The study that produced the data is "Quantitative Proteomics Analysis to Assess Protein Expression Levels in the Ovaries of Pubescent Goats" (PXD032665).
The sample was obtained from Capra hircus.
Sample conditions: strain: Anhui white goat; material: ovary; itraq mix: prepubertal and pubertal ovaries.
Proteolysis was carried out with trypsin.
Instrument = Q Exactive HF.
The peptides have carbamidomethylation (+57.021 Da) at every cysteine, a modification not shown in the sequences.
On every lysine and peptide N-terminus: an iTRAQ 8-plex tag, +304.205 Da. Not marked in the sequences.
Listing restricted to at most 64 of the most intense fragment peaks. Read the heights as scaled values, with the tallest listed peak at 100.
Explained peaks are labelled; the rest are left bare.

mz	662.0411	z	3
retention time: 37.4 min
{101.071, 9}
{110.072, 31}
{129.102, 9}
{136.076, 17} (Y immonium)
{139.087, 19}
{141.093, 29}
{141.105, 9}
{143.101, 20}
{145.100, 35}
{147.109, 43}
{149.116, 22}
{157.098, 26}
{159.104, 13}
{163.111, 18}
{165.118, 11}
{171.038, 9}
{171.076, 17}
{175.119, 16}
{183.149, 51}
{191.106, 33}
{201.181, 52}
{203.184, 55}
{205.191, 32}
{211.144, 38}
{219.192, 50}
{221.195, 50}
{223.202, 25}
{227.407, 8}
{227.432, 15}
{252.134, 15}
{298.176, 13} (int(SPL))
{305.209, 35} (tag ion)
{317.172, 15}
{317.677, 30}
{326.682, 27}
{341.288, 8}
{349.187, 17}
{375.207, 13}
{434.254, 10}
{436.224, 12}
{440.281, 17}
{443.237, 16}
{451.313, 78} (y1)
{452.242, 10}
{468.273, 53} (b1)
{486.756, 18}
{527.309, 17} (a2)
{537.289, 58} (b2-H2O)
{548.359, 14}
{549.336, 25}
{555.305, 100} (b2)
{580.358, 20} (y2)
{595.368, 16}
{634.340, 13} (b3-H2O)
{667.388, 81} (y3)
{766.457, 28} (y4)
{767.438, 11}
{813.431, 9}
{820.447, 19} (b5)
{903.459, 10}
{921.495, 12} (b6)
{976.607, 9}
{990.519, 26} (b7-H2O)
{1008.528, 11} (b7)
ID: YSPPATSPLVSEK (confidence 99%)
PTMs: only the fixed ones; Chemical formula: C76[13C]14H146N20[15N]2O27; Precursor error: -6.2 ppm; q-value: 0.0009; Organism: Capra hircus; Neutral mass: 1983.101 Da